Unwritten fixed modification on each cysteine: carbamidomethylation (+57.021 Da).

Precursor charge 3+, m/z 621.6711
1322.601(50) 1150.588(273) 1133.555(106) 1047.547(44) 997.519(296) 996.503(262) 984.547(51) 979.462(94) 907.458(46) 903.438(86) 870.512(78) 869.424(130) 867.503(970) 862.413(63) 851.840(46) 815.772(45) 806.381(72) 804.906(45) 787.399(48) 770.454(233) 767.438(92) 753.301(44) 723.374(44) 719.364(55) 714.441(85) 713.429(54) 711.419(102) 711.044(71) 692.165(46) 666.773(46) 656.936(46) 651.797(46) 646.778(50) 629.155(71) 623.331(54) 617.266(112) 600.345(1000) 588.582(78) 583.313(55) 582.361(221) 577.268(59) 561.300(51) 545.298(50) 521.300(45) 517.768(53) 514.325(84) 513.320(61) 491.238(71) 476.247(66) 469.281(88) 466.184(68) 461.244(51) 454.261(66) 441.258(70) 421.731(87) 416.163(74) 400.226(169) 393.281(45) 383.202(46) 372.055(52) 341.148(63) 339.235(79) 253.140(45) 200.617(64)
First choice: KPISGVQGNDPGISLPQR
How sure: secure
Mods: none; Theoretical neutral mass: 1862.0010 Da; Mass error: -5.1 ppm; Protein: 182 kDa tankyrase-1-binding protein (Tnks1bp1, P58871); Protein positions: 542-559; Taxon: Mus musculus; Order not shown by the fragments: K1-I3, G5-V6, Q7-G8, N9-D10, P16-R18
Peak assignments:
1322.601(50)[none] 1150.588(273)[b12] 1133.555(106)[b12-NH3] 1047.547(44)[none] 997.519(296)[none] 996.503(262)[b10] 984.547(51)[none] 979.462(94)[none] 907.458(46)[none] 903.438(86)[none] 870.512(78)[none] 869.424(130)[none] 867.503(970)[y8] 862.413(63)[none] 851.840(46)[none] 815.772(45)[none] 806.381(72)[none] 804.906(45)[none] 787.399(48)[none] 770.454(233)[y7] 767.438(92)[b8] 753.301(44)[none] 723.374(44)[none] 719.364(55)[y14++] 714.441(85)[none] 713.429(54)[y6] 711.419(102)[none] 711.044(71)[none] 692.165(46)[none] 666.773(46)[none] 656.936(46)[none] 651.797(46)[none] 646.778(50)[none] 629.155(71)[none] 623.331(54)[b13-H2O++] 617.266(112)[none] 600.345(1000)[y5] 588.582(78)[none] 583.313(55)[y5-NH3] 582.361(221)[b6] 577.268(59)[none] 561.300(51)[none] 545.298(50)[none] 521.300(45)[none] 517.768(53)[none] 514.325(84)[none] 513.320(61)[y4] 491.238(71)[none] 476.247(66)[none] 469.281(88)[none] 466.184(68)[none] 461.244(51)[none] 454.261(66)[none] 441.258(70)[none] 421.731(87)[none] 416.163(74)[none] 400.226(169)[y3] 393.281(45)[none] 383.202(46)[y3-NH3] 372.055(52)[none] 341.148(63)[none] 339.235(79)[b3] 253.140(45)[none] 200.617(64)[y3++]

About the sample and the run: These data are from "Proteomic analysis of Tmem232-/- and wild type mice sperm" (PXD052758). The sample is from Mus musculus. The proteins had been digested by trypsin. Spectra were acquired on timsTOF Pro. Note that fragments of known charge are reported as if singly charged.